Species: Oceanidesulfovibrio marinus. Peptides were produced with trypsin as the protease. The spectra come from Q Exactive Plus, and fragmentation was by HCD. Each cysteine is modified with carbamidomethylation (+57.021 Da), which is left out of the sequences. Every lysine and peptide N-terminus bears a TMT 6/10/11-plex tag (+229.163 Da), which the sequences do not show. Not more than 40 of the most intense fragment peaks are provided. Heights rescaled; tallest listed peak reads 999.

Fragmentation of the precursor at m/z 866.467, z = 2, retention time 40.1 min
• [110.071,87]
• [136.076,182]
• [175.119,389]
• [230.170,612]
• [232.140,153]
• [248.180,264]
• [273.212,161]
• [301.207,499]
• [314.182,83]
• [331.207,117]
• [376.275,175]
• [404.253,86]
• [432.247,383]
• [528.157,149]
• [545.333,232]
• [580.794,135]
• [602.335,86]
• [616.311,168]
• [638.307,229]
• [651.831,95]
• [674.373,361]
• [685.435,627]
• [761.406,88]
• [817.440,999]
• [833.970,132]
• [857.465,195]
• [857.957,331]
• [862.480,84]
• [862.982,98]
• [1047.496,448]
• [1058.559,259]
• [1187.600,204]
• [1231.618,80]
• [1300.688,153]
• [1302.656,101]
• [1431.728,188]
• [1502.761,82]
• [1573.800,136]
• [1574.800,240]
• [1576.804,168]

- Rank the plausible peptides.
  #1 AMLESNGDIAAVVGR (high, 99%)

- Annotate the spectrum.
  175.119: y1 | 232.140: y2 | 331.207: y3 | 685.435: y7 | 1058.559: y11 | 1187.600: y12 | 1300.688: y13 | 1431.728: y14 | 301.207: b1 | 432.247: b2 | 545.333: b3 | 674.373: b4 | 761.406: b5 | 1047.496: b8 | 1231.618: b10 | 1302.656: b11 | 314.182: y3-17 | 273.212: a1 | 404.253: a2 | 857.465: prec-18^2 | 857.957: prec-17^2 | 230.170: cleaved tag

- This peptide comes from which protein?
  Selenide, water dikinase (selD, A0A6P1ZGE6), residues 328 to 342.

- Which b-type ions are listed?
  b1, b2, b3, b4, b5, b8, b10 and b11.